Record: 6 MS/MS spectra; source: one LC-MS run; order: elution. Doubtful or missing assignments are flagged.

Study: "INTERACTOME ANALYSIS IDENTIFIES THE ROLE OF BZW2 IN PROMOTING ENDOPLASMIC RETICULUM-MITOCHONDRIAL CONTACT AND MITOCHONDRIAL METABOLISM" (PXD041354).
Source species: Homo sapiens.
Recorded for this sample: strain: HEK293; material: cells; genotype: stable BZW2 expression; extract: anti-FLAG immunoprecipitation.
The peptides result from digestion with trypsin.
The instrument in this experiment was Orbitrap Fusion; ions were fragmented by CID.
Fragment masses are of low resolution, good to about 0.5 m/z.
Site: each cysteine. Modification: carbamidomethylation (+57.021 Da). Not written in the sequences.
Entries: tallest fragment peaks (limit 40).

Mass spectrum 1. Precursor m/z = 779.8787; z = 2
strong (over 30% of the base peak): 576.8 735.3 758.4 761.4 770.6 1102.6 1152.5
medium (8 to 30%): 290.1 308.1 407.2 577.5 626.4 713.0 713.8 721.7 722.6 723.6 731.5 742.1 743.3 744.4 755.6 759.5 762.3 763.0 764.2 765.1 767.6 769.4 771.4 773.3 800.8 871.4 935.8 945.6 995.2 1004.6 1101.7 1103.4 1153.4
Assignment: [Carbamyl]-TYVPALEQSADGHK (speculative, 35%)
Ions assigned:
m/z 871.4: y8
m/z 1152.5: y11
m/z 576.8: y11(2+)
m/z 626.4: y12(2+)
m/z 308.1: b2
m/z 407.2: b3
m/z 290.1: b2-H2O
m/z 770.6: precursor-H2O(2+)
m/z 1153.4: y11 13C

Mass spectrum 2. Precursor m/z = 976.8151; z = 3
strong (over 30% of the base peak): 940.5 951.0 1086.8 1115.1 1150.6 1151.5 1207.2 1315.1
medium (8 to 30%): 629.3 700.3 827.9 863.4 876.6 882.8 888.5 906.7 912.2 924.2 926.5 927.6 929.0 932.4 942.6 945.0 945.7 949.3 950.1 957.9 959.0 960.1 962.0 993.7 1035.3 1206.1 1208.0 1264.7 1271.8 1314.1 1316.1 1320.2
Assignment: unassigned

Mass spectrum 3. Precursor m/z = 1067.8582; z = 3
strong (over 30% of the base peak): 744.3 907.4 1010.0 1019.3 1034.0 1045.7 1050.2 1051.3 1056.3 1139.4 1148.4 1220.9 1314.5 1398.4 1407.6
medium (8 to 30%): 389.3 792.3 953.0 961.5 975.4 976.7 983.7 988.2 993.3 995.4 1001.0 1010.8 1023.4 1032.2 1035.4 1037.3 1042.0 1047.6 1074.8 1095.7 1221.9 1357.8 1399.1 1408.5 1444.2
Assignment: no confident match

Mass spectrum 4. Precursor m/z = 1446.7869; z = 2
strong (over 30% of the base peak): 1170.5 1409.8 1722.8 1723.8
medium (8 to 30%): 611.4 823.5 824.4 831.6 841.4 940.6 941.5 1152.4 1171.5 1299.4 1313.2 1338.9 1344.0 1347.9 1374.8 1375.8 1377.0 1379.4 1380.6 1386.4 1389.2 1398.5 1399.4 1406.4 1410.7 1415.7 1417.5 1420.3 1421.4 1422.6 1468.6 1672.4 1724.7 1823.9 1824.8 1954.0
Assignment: EVVEAVTIVETPPMVVVGIVGYVETPR[Label:13C(6)15N(4)] (tentative, 60%)
Ions assigned:
m/z 611.4: y5
m/z 1722.8: y16
m/z 1823.9: y17
m/z 841.4: b8
m/z 940.6: b9
m/z 1170.5: b11
m/z 1380.6: y13-NH3
m/z 823.5: b8-H2O
m/z 1152.4: b11-H2O
m/z 1171.5: b11 13C
m/z 1723.8: y16 13C
m/z 1824.8: y17 13C

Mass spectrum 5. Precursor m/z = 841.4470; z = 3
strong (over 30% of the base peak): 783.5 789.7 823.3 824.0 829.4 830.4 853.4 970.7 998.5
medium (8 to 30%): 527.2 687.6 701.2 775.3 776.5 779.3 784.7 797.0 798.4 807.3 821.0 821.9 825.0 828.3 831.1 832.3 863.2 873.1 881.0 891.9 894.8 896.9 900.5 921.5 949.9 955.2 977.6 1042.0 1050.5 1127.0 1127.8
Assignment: GVPQIEVTFDIDANGILNVSAVDK[Label:13C(6)15N(2)] (good, 90%)
Error: +1.4 ppm | Intensity explained: 20% | Cleavages seen: 7 of 23 | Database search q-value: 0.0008 | Source protein: Heat shock cognate 71 kDa protein (HSPA8, P11142) | Position in protein: 470-493 | Order taken from the database: G1-E6, T8-F9, D10-I16, L17-V19, A21-V22, D23-K24
Ions assigned:
m/z 527.2: y5
m/z 853.4: y8
m/z 776.5: y15(2+)
m/z 900.5: y17(2+)
m/z 949.9: y18(2+)
m/z 998.5: b19(2+)
m/z 1042.0: b20(2+)
m/z 1127.0: b22(2+)
m/z 807.3: b8-NH3

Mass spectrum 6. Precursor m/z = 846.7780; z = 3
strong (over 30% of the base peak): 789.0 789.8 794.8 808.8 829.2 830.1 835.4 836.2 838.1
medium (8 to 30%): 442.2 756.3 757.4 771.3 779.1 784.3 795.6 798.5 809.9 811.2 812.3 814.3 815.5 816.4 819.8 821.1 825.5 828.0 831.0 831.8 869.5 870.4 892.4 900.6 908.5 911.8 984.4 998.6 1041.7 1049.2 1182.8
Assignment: GVPQIEVTFDIDANGILNVTATDK[Label:13C(6)15N(2)] (tentative, 60%)
Ions assigned:
m/z 442.2: y4
m/z 756.3: y7
m/z 869.5: y8
m/z 784.3: y15(2+)
m/z 908.5: y17(2+)
m/z 779.1: b15(2+)
m/z 835.4: b16(2+)
m/z 892.4: b17(2+)
m/z 998.6: b19(2+)
m/z 1049.2: b20(2+)
m/z 757.4: y7 13C
m/z 870.4: y8 13C